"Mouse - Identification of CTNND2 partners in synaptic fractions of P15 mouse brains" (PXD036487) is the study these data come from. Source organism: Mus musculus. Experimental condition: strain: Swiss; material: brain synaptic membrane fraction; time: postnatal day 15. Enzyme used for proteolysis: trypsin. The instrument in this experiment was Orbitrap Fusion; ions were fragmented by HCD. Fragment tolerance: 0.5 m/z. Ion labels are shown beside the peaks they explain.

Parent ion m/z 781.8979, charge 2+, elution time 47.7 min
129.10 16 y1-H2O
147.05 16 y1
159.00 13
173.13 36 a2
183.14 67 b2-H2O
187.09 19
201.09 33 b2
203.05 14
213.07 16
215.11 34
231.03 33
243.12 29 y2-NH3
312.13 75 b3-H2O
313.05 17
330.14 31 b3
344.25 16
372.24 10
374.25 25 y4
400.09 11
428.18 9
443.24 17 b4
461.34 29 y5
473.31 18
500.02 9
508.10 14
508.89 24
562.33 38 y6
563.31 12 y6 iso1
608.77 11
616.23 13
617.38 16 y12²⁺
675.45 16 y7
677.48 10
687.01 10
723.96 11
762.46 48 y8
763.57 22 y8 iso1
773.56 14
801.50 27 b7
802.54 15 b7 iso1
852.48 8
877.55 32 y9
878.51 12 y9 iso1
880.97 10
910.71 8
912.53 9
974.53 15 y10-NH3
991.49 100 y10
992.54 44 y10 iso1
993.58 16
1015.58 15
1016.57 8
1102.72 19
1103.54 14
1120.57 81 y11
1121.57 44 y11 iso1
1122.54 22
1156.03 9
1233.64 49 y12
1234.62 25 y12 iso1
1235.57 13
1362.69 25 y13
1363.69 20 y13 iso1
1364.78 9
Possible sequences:
1. VTELENDSLTSGGLK, very strong, 99%
Mods: none | Elemental formula: C65H111N17O27 | Monoisotopic mass: 1561.7835 Da | Error: -1.5 ppm | Share of listed intensity explained: 68% | Bond coverage: 11 of 14 | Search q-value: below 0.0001 | Neutral mass: 1561.781 Da